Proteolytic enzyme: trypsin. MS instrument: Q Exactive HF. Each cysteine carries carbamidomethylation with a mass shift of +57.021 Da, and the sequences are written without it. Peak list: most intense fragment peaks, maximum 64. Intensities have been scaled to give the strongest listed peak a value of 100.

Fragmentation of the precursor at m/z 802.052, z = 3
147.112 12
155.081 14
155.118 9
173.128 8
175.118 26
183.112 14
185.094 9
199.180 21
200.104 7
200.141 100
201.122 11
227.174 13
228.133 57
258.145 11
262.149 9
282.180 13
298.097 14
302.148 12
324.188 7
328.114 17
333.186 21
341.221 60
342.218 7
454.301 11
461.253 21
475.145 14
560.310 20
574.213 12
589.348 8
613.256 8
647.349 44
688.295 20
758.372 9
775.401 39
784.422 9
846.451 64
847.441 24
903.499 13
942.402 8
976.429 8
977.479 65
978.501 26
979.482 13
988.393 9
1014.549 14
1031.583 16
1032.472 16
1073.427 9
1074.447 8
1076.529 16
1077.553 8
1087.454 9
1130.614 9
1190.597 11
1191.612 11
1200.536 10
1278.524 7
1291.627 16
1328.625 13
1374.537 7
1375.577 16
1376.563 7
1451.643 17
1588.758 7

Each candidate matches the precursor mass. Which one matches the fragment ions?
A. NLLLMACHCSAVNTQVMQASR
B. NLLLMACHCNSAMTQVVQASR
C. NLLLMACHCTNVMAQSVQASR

Answer: C

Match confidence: firm, 99%
What each peak is: 175.118 y1, 199.180 int. LL-CO, 200.104 int. AQ, 200.141 a2, 227.174 int. LL, 228.133 b2, 262.149 y2, 298.097 int. CH, 324.188 b3-NH3, 333.186 y3, 341.221 b3, 454.301 b4, 461.253 y4, 560.310 y5, 647.349 y6, 758.372 y7-NH3, 775.401 y7, 846.451 y8, 977.479 y9, 1032.472 y18 2+, 1190.597 y11, 1291.627 y12, 1588.758 y14